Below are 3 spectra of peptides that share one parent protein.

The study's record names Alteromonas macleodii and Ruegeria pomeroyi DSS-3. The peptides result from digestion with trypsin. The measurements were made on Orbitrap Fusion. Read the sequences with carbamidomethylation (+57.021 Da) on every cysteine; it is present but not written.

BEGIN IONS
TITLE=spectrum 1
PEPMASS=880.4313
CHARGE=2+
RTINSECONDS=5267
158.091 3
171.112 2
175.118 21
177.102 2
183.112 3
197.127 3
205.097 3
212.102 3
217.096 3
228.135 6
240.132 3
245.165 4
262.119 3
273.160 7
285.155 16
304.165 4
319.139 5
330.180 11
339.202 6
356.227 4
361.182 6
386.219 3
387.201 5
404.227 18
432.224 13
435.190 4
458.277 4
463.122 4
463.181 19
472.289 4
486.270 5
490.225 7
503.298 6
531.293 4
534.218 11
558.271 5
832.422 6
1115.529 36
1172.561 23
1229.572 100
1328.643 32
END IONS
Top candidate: GGLGFVGGPGETQIEADR
ID confidence: confident, 99%
What each peak is: 158.091 -> y1-17, 171.112 -> internal GL, 175.118 -> y1, 177.102 -> internal GF-28, 205.097 -> internal GF, 212.102 -> internal GGP, 228.135 -> b3, 285.155 -> b4, 304.165 -> internal GFV, 361.182 -> y3, 404.227 -> a5, 432.224 -> b5, 490.225 -> y4, 503.298 -> a6, 531.293 -> b6, 558.271 -> y10^2, 832.422 -> y7, 1115.529 -> y10, 1172.561 -> y11, 1229.572 -> y12, 1328.643 -> y13

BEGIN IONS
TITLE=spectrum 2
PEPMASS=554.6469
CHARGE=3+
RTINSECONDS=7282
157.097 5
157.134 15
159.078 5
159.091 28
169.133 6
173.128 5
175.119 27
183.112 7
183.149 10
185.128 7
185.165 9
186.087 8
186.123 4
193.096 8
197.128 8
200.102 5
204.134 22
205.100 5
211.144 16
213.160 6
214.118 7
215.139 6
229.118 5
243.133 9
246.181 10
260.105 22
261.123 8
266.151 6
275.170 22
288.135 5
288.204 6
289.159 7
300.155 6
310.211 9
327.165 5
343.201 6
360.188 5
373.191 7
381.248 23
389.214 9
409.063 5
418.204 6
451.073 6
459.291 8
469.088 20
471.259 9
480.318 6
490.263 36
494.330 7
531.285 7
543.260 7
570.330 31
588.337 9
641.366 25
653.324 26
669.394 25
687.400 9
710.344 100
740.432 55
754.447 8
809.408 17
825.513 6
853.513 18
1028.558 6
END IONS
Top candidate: VPYPIVALVGYTNAGK
ID confidence: confident, 99%
What each peak is: 157.097 -> internal VG, 157.134 -> internal AL-28, 169.133 -> a2, 183.149 -> internal PI-28, 185.128 -> internal AL, 185.165 -> internal IV-28, 186.087 -> internal NA, 186.123 -> y2-18, 197.128 -> b2, 204.134 -> y2, 211.144 -> internal PI, 213.160 -> internal IV, 261.123 -> internal PY, 275.170 -> y3, 310.211 -> internal PIV, 327.165 -> y6^2, 360.188 -> b3, 381.248 -> internal PIVA, 389.214 -> y4, 471.259 -> internal PYPI, 490.263 -> y5, 494.330 -> internal PIVAL, 570.330 -> b5, 641.366 -> internal PYPIVA, 653.324 -> y6, 669.394 -> b6, 710.344 -> y7, 740.432 -> b7, 809.408 -> y8, 853.513 -> b8

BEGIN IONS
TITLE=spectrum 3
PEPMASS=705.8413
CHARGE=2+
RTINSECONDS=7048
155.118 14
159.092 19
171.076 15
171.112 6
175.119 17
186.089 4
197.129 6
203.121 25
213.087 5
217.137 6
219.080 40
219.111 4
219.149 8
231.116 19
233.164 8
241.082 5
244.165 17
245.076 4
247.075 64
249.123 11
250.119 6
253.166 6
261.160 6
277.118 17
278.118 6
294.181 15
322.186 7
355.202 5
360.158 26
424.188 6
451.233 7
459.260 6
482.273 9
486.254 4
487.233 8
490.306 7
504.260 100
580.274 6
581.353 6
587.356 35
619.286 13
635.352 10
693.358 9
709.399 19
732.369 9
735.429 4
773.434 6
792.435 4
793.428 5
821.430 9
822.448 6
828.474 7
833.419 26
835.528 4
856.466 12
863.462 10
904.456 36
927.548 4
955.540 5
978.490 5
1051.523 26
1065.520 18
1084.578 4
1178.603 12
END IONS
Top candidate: DMLFATLDPTMR
ID confidence: confident, 99%
What each peak is: 175.119 -> y1, 213.087 -> internal DP, 219.080 -> a2, 219.111 -> internal FA, 233.164 -> internal LF-28, 247.075 -> b2, 261.160 -> internal LF, 360.158 -> b3, 486.254 -> y4-18, 487.233 -> y4-17, 504.260 -> y4, 619.286 -> y5, 732.369 -> y6, 833.419 -> y7, 904.456 -> y8, 1051.523 -> y9
Another precursor seems to contribute: VMISDAVLEEFR/2 at m/z 704.86, with 231.116 -> b2, 322.186 -> y2, 451.233 -> y3, 580.274 -> y4, 693.358 -> y5, 863.462 -> y7, 978.490 -> y8, 1065.520 -> y9, 1178.603 -> y10

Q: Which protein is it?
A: GTPase HflX (hflX, Q5LRP5, Ruegeria pomeroyi).

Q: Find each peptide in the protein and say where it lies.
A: GGLGFVGGPGETQIEADR (153-170), VPYPIVALVGYTNAGK (201-216), DMLFATLDPTMR (232-243).

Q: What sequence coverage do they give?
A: 46 of 424 amino acid residues (11%).